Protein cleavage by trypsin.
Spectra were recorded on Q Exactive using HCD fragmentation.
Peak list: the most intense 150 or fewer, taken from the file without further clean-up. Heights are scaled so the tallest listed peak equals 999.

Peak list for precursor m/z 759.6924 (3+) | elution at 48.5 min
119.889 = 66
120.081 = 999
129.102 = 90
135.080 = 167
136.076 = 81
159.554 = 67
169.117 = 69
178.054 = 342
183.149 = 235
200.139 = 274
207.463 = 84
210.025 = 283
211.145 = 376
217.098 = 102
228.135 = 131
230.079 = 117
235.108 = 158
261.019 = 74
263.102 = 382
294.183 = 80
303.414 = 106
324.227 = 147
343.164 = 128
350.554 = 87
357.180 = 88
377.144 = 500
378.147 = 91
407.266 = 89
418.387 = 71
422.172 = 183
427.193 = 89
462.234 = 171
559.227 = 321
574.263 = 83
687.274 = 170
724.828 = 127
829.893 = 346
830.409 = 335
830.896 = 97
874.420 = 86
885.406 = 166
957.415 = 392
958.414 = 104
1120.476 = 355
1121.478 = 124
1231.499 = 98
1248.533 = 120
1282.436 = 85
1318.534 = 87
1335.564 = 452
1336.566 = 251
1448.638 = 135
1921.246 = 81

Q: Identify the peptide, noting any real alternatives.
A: FDNIEPLLSQYGNVQHC(cam)DK, probability 0.99

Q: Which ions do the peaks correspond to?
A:
120.081,imm F
377.144,b3+
1335.564,y11+
957.415,y8+
263.102,b2+
211.145,int(PL)
1120.476,y9+
829.893,y14++
559.227,y4+
200.139,int(NI-CO)
1336.566,y11+ iso1
183.149,int(PL-CO)
422.172,y3+
687.274,y5+
885.406,y15-H2O++
235.108,a2+
324.227,int(PLL)
1448.638,y12+
228.135,int(NI)
724.828,y12++
1121.478,y9+ iso1
1248.533,y10+
958.414,y8+ iso1
1231.499,y10-NH3+
378.147,b3+ iso1
129.102,y1-H2O+
1318.534,y11-NH3+
136.076,imm Y

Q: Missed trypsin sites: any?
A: None.

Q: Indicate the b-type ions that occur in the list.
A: b2 and b3.

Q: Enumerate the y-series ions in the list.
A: y3, y4, y5, y8, y9, y10, y11, y12 and y14.

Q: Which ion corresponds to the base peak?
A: The signal at m/z 120.081 is annotated imm F: the immonium ion of phenylalanine.